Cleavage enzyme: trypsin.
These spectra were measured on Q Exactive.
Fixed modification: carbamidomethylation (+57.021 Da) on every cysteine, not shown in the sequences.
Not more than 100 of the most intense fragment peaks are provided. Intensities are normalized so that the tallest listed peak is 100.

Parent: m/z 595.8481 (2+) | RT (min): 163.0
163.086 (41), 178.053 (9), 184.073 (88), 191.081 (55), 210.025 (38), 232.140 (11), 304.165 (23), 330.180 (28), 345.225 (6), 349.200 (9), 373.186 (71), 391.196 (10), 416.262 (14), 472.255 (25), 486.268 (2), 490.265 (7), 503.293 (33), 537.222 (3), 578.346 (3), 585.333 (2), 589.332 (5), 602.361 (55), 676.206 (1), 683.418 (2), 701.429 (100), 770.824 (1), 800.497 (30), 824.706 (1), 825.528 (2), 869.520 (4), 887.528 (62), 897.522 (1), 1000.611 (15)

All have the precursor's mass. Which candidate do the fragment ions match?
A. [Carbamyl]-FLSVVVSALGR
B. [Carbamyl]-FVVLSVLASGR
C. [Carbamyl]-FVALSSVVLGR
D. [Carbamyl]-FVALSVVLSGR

Answer: A ([Carbamyl]-FLSVVVSALGR). Matching the b and y ions to the spectrum gives 14 for A, 6 for B, 4 for C and 3 for D.

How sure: 0.90
Labelled peaks: 232.140 is y2; 345.225 is y3; 416.262 is y4; 503.293 is y5; 602.361 is y6; 701.429 is y7; 800.497 is y8; 887.528 is y9; 1000.611 is y10; 191.081 is b1; 304.165 is b2; 391.196 is b3; 490.265 is b4; 589.332 is b5; 486.268 is y5-NH3; 585.333 is y6-NH3; 683.418 is y7-H2O; 869.520 is y9-H2O; 373.186 is b3-H2O; 472.255 is b4-H2O; 163.086 is a1